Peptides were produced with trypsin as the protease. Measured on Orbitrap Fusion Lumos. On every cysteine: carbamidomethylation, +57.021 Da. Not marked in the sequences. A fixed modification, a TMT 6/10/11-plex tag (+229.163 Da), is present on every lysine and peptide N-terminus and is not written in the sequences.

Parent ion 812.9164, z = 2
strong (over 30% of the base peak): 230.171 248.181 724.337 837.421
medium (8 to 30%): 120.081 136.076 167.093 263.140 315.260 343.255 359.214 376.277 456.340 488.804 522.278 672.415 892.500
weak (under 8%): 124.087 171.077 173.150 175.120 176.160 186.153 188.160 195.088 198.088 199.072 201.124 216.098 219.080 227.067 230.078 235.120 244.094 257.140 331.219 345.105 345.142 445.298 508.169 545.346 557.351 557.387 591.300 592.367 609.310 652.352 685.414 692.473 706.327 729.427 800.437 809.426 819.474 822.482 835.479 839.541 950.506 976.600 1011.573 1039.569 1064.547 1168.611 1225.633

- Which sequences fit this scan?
  ILTDYGFEGHPF [0.99]

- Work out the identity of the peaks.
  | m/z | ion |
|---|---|
| 263.140 | y2 |
| 343.255 | b1 |
| 456.340 | b2 |
| 557.387 | b3 |
| 672.415 | b4 |
| 835.479 | b5 |
| 892.500 | b6 |
| 1039.569 | b7 |
| 1168.611 | b8 |
| 1225.633 | b9 |
| 315.260 | a1 |
| 1011.573 | a7 |
| 120.081 | immonium F |
| 136.076 | immonium Y |
| 230.171 | tag ion |

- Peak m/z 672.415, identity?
  Assignment for m/z 672.415: b4, i.e. the first 4 residues (ILTD), charge 1+.

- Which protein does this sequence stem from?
  NADH dehydrogenase [ubiquinone] iron-sulfur protein 3, mitochondrial (Ndufs3, Q9DCT2), residues 186 to 197.

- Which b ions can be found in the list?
  b1, b2, b3, b4, b5, b6, b7, b8 and b9.

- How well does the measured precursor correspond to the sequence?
  We calculate m/z 812.9141, so the error is +2.9 ppm.